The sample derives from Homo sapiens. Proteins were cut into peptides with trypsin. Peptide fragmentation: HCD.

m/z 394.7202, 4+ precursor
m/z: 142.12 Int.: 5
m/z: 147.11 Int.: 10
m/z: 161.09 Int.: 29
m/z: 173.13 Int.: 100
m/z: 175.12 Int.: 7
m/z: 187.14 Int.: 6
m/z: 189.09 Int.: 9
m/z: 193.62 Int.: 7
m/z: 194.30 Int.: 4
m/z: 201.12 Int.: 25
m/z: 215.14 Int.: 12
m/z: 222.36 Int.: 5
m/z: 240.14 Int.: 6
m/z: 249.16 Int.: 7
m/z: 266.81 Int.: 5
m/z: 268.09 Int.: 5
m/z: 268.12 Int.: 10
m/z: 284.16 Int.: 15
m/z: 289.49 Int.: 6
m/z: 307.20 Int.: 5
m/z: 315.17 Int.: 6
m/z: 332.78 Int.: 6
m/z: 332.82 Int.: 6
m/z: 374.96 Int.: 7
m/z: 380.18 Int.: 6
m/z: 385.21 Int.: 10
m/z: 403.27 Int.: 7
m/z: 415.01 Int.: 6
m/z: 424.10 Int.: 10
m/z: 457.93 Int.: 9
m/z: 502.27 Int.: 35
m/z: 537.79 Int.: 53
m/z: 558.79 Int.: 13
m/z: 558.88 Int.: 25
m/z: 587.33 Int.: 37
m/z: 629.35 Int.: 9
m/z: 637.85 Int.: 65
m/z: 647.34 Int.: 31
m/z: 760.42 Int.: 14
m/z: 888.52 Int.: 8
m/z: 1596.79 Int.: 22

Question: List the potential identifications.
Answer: TSLTVADKIEDQKK - near certain, 99%

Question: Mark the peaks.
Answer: y1 at 147.11; y3 at 403.27; y5 at 647.34; y6 at 760.42; y7 at 888.52; y8++ at 502.27; y9++ at 537.79; y10++ at 587.33; y11++ at 637.85; b2 at 189.09; y3-NH3++ at 193.62; y5-H2O++ at 315.17; b3-H2O at 284.16; b4-H2O at 385.21; a2 at 161.09; int. SL-CO at 173.13; int. LT-CO at 187.14; int. SL at 201.12; int. LT at 215.14

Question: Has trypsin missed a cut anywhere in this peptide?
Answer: Yes, 2; the enzyme did not cut after K8 and K13.

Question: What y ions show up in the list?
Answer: y1, y3, y5, y6, y7, y8, y9, y10 and y11.